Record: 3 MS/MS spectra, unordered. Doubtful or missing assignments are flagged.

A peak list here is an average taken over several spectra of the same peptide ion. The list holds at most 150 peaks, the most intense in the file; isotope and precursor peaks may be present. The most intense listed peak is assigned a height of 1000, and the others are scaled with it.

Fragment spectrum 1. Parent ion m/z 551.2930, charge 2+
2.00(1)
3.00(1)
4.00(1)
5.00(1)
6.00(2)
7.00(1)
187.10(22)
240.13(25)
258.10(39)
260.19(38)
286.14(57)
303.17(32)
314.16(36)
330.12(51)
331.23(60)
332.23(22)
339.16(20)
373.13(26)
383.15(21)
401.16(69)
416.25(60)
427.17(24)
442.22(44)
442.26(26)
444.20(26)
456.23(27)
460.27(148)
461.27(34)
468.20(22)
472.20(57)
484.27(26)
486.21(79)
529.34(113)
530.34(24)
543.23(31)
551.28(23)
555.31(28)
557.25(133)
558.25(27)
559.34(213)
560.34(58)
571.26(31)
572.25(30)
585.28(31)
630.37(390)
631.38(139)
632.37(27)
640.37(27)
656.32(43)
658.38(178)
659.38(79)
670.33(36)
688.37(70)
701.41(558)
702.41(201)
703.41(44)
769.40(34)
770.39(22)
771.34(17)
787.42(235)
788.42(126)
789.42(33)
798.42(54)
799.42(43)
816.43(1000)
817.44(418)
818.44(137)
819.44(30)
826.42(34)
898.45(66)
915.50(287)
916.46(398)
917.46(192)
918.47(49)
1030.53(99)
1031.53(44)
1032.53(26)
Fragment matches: int. DAA 258.10, y2 260.19, b3 286.14, int. EAL 314.16, int. DVD 330.12, y3 331.23, y3 M+1 332.23, b4-H2O 383.15, b4 401.16, y4-H2O 442.26, a5 444.20, y4 460.27, y4 M+1 461.27, b5 472.20, b6 543.23, parent++ 551.28, y5 559.34, y5 M+1 560.34, y6 630.37, y6 M+1 631.38, y6 M+2 632.37, y7 701.41, y7 M+1 702.41, y7 M+2 703.41, b8 771.34, y8-H2O 798.42, y8-H2O M+1 799.42, y8 816.43, y8 M+1 817.44, y8 M+2 818.44, y8 M+3 819.44, y9 915.50, y10 1030.53, y10 M+1 1031.53, y10 M+2 1032.53
Interpretation: ADVDAAVEALK (very strong, 99%)
Monoisotopic mass: 1100.5714 Da
Bond coverage: 9 of 10

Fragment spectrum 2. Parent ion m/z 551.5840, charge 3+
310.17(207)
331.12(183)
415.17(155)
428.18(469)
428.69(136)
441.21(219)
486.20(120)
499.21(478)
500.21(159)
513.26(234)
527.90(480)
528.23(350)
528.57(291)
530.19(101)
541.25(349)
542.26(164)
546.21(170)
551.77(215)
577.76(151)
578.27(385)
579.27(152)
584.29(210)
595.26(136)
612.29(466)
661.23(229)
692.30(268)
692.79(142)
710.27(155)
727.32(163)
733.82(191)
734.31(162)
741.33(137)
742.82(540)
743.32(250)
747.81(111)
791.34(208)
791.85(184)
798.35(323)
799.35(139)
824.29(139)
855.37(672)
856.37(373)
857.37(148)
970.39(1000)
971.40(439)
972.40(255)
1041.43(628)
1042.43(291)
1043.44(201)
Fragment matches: y2 310.17, int. TN[Deamidated]N 331.12, int. GGYH 415.17, int. PTN[Deamidated]N 428.18, y3 441.21, b5 499.21, b5 M+1 500.21, y14+++ 527.90, y14+++ M+1 528.23, y14+++ M+2 528.57, int. PTN[Deamidated]NL 541.25, int. PTN[Deamidated]NL M+1 542.26, y10++ 577.76, y4 578.27, y4 M+1 579.27, a6 584.29, b6-NH3 595.26, b6 612.29, y12++ 692.30, y12++ M+1 692.79, y13-H2O++ 733.82, y13-NH3++ 734.31, y5 741.33, y13++ 742.82, y13++ M+1 743.32, y14++ 791.34, y14++ M+1 791.85, b8 798.35, b8 M+1 799.35, b9 855.37, b9 M+1 856.37, b9 M+2 857.37, y8 970.39, y8 M+1 971.40, y8 M+2 972.40, y9 1041.43, y9 M+1 1042.43, y9 M+2 1043.44
Interpretation: APTN[Deamidated]NLADGGYHMYK (weak, 50%) / APTNN[Deamidated]LADGGYHMYK (weak, 45%)
The fragments leave the site open.

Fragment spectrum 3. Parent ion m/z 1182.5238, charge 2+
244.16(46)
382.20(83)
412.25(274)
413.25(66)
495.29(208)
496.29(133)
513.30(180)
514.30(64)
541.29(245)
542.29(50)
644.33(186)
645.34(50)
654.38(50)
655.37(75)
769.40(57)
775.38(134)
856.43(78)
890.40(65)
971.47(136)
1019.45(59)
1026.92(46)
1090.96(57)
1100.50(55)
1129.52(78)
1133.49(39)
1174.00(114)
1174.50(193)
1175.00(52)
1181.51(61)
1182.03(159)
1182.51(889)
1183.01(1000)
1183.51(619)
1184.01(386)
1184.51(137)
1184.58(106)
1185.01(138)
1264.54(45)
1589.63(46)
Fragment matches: y2 244.16, b4-H2O 382.20, y4 412.25, y4 M+1 413.25, b5-H2O 495.29, b5-H2O M+1 496.29, b5 513.30, b5 M+1 514.30, y5 541.29, y5 M+1 542.29, b6 644.33, b6 M+1 645.34, y6 654.38, y7 769.40, b7 775.38, y8 856.43, b8 890.40, y9 971.47, b9 1019.45, y10 1100.50, b10 1133.49, parent-NH3++ 1174.00, parent-NH3++ M+1 1174.50, parent-NH3++ M+2 1175.00, parent++ 1182.51, parent++ M+1 1183.01, parent++ M+2 1183.51, parent++ M+3 1184.01, b11 1264.54, y14 1589.63
Interpretation: ALQSIMMDENMEDSDIEPAPK (very strong, 99%)
Monoisotopic mass: 2363.0331 Da
Bond coverage: 14 of 20

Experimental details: The analysed material came from Zea mays. Fragmentation type: CID.